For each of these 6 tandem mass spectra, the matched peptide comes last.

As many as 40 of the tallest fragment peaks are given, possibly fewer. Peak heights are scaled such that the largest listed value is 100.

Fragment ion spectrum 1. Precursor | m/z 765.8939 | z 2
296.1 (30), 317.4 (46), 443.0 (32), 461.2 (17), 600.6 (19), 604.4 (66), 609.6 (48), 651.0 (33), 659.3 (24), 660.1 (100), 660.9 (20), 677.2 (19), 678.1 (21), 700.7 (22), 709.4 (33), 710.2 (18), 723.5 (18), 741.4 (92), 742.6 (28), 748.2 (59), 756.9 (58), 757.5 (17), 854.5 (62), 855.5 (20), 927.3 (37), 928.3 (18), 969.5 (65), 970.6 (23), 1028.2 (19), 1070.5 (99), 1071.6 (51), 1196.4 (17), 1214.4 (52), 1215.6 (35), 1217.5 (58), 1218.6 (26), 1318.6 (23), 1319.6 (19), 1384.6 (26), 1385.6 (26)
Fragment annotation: 317.4 y3 +GLK; 604.4 y6 +TAD; 741.4 y7 +H; 854.5 y8 +L; 969.5 y9 +D; 1070.5 y10 +T; 1217.5 y11 +F; 609.6 y11(2+); 1318.6 y12 +T; 660.1 y12(2+); 709.4 y13(2+) +V; 461.2 b4; 677.2 b6 +TD; 927.3 b8 +LH; 1214.4 b11 +TAD; 1384.6 b13 +GL; 296.1 b3-H2O; 659.3 b6-H2O; 1196.4 b11-H2O; 756.9 precursor-H2O(2+); 855.5 y8 iso1; 928.3 b8 iso1; 970.6 y9 iso1; 1071.6 y10 iso1; 1215.6 b11 iso1; 1218.6 y11 iso1; 1319.6 y12 iso1; 1385.6 b13 iso1
First choice: [Acetyl]-AVTFTDLHTADGLK [very strong, 99%]
Measured neutral mass: 1529.773 Da
Stretches of unproven order: T9-D11, G12-L13

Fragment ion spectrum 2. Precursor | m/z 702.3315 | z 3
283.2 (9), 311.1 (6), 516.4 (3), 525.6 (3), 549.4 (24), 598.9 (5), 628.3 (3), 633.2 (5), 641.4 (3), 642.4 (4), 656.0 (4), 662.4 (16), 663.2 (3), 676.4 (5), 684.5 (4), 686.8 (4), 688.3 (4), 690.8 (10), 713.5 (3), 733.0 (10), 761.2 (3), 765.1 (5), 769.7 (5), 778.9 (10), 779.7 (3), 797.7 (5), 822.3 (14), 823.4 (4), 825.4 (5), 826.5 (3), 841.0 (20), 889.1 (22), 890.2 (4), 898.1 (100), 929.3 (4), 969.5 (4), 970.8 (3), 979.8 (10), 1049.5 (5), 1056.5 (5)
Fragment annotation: 549.4 y5; 662.4 y6 +L; 822.3 y7 +C[Carbamidomethyl]; 969.5 y8 +F; 1056.5 y9 +S; 676.4 y12(2+) +HSA; 733.0 y13(2+) +I; 841.0 y15(2+) +SE; 898.1 y16(2+) +N; 311.1 b2 +FY; 641.4 b5 +NSE; 1049.5 b9; 642.4 b11(2+) +SF; 778.9 b13(2+) +C[Carbamidomethyl]L; 889.1 y16-H2O(2+); 283.2 a2; 979.8 y17(2+) or b17(2+); 663.2 y6 iso1; 823.4 y7 iso1
First choice: FYNSEIHSASFC[Carbamidomethyl]LPSFAK [very strong, 99%]
Protein's organism: Oryza sativa
Measured neutral mass: 2103.973 Da
Stretches of unproven order: F1-Y2, S4-E5, H7-A9, P14-K18

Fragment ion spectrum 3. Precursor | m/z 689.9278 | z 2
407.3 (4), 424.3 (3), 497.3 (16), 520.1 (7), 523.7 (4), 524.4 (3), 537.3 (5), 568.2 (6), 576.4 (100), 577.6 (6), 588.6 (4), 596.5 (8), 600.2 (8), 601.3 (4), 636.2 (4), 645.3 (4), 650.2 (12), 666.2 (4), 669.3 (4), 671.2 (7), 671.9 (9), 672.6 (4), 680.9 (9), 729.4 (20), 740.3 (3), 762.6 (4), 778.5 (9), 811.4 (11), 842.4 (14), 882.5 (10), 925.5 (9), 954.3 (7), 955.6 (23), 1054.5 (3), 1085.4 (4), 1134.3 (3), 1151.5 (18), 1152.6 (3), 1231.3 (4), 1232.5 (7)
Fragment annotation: 842.4 y8; 955.6 y9 +I; 1054.5 y10 +V; 1151.5 y11 +P; 576.4 y11(2+); 424.3 b4; 537.3 b5 +I; 650.2 b6 +L; 1232.5 b12; 407.3 b4-NH3; 520.1 b5-NH3; 729.4 y7 or b7-H2O; 680.9 precursor-H2O(2+); 1152.6 y11 iso1
First choice: LNPVILPLMAAVK [very strong, 99%]
Measured neutral mass: 1377.841 Da
Stretches of unproven order: L1-N2, P7-V12

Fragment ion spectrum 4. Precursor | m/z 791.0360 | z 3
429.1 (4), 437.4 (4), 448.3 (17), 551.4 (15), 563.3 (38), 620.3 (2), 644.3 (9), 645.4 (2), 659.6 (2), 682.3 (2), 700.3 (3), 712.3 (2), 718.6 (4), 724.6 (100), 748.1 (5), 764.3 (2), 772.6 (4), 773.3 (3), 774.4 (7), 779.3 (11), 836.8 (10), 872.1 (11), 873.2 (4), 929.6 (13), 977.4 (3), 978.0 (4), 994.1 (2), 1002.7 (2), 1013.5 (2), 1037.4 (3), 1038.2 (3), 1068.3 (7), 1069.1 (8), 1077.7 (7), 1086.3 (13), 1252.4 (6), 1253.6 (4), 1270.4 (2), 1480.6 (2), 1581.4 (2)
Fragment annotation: 644.3 y6; 772.6 y7 +K; 437.4 y8(2+) +T; 551.4 y10(2+) +VE; 836.8 y15(2+); 872.1 y16(2+) +A; 929.6 y17(2+) +D; 620.3 y17(3+); 994.1 y18(2+) +E; 1086.3 y20(2+) +PS; 748.1 y21(3+) +A; 700.3 b7; 1270.4 b12; 645.4 y6 iso1
First choice: EAPSEDAPKETDVETKPAEEAK [very strong, 99%]
Measured neutral mass: 2370.086 Da
Stretches of unproven order: P3-S4, P8-D12, V13-E14, P17-K22

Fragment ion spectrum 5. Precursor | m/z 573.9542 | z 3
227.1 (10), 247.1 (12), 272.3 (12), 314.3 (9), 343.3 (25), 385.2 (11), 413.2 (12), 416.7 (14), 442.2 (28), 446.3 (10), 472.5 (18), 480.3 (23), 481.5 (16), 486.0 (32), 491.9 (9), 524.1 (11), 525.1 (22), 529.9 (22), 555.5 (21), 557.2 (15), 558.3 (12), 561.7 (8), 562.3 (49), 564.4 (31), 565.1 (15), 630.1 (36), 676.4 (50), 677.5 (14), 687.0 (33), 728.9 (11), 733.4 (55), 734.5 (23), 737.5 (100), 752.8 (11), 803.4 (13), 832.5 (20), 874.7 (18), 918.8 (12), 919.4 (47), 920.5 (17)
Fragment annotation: 272.3 y2 +PR; 343.3 y3 +A; 480.3 y4 +H; 676.4 y6 +PV; 733.4 y7 +G; 832.5 y8 +V; 416.7 y8(2+); 525.1 y10(2+) +SE; 630.1 y12(2+) +LP; 687.0 y13(2+) +N; 737.5 y14(2+) +T; 247.1 b2 +DM; 472.5 y9-H2O(2+); 564.4 y11-H2O(2+); 562.3 b11-H2O(2+) or y5-NH3; 677.5 y6 iso1; 734.5 y7 iso1
First choice: DMTNLPSEVGPVHAPR [very strong, 99%]
Measured neutral mass: 1718.841 Da
Stretches of unproven order: D1-M2, L5-P6, S7-E8, P11-V12, P15-R16

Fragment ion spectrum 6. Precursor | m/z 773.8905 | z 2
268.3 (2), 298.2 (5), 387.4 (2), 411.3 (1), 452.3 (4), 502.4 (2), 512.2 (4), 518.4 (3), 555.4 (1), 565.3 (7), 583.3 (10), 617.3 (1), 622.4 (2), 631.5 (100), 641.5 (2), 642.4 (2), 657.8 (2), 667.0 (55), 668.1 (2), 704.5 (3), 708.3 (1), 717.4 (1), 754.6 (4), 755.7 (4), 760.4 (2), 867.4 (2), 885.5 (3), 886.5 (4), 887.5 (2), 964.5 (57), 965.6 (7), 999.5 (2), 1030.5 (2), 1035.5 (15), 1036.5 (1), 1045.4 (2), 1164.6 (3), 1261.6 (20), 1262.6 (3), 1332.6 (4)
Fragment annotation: 502.4 y4; 617.3 y5 +D; 704.5 y6 +S; 867.4 y7 +Y; 964.5 y8 +P; 1035.5 y9 +A; 518.4 y9(2+); 1164.6 y10 +E; 1261.6 y11 +P; 631.5 y11(2+); 1332.6 y12 +A; 667.0 y12(2+); 512.2 b5; 583.3 b6 +A; 657.8 y12-H2O(2+); 565.3 b6-H2O; 965.6 y8 iso1; 1036.5 y9 iso1; 1262.6 y11 iso1
First choice: ITAPEAPYSDDVLR [very strong, 99%]
Measured neutral mass: 1545.766 Da
Stretches of unproven order: I1-T2, D11-R14

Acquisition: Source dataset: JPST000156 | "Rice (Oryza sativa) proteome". The sample was obtained from Oryza sativa. The digestion used trypsin. MS/MS acquired on LTQ Orbitrap. Fragments were measured at unit resolution, so match them within 0.5 m/z.